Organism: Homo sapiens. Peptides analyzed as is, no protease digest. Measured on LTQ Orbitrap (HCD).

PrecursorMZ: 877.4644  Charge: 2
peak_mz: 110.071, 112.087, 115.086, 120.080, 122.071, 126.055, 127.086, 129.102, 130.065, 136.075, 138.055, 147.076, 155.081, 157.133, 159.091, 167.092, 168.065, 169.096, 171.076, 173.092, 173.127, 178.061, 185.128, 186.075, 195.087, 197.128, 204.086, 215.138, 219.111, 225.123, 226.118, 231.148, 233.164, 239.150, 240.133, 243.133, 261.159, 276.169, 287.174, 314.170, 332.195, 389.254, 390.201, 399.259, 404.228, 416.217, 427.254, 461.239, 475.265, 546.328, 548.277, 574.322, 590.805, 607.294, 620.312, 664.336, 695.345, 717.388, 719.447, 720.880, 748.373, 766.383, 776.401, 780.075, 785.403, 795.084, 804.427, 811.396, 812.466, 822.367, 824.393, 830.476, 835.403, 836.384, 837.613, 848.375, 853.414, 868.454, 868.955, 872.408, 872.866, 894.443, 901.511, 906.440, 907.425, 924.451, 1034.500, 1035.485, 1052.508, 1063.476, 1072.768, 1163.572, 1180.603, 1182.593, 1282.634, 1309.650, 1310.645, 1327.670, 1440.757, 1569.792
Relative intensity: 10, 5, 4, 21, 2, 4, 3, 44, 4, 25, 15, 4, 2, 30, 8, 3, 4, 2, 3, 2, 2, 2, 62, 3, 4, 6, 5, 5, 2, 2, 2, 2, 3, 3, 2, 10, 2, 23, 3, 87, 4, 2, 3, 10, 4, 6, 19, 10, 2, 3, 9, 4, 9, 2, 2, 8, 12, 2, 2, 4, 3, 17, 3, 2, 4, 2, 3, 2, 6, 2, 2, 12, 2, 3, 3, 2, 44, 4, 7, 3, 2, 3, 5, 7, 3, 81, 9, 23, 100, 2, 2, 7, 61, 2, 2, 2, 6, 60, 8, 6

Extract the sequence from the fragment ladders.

Taking the precursor at m/z 877.4644 with its charge of 2+, we get a neutral mass of 1752.914 Da.

y series (read from the C-terminus; start 19.018, water plus a proton):
y1 147.076: +128.058 = Q
y 548.277: +401.201 = a gap that this step does not resolve
y 695.345: +147.068 = F
y 766.383: +71.038 = A
y 853.414: +87.031 = S
y 924.451: +71.037 = A
y 1052.508: +128.057 = Q
y 1180.603: +128.095 = K
y 1327.670: +147.067 = F
y 1440.757: +113.087 = L/I
y 1569.792: +129.035 = E
Whole peptide (MH+) minus the last y ion: 184.13 = maybe A + L/I; order not shown

b ladder, read from the N-terminal end, beginning with a proton (1.007):
b2 185.128: +184.121 = maybe A + L/I; order not shown
b3 314.170: +129.042 = E
b4 427.254: +113.084 = L/I
b5 574.322: +147.068 = F
b7 830.476: +256.154 = maybe K + Q; order not shown
b8 901.511: +71.035 = A

The steps fix <184.121>ELFKQASAF<401.201>Q, where a mass stands for residues that they leave open. Each L may be isoleucine.

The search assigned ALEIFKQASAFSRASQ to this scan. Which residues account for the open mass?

184.121: AL, 184.121 by calculation
401.201: SRAS, 401.202 by calculation
Its calculated mass is 1752.916 Da, and the precursor gives 1752.914.

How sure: 99%
Assigned peaks: 112.087 Imm-R-17; 120.080 Imm-F; 147.076 y1; 157.133 a2; 185.128 b2; 215.138 internal LE-28; 219.111 internal AF; 225.123 internal LE-18; 233.164 internal IF-28; 243.133 internal LE; 261.159 internal IF; 276.169 internal FK; 314.170 b3; 389.254 internal IFK; 390.201 internal EIF; 399.259 a4; 404.228 internal FKQ; 427.254 b4; 475.265 internal FKQA; 546.328 a5; 548.277 y5; 574.322 b5; 590.805 y11^2+; 664.336 y12^2+; 695.345 y6; 720.880 y13^2+; 748.373 y7-18; 766.383 y7; 776.401 y14-18^2+; 785.403 y14^2+; 804.427 b15^2+; 812.466 b7-18; 830.476 b7; 835.403 y8-18; 836.384 y8-17; 853.414 y8; 868.454 precursor-18^2+; 868.955 precursor-17^2+; 901.511 b8; 906.440 y9-18; 907.425 y9-17; 924.451 y9; 1034.500 y10-18; 1035.485 y10-17; 1052.508 y10; 1163.572 y11-17; 1180.603 y11; 1309.650 y12-18; 1310.645 y12-17; 1327.670 y12; 1440.757 y13; 1569.792 y14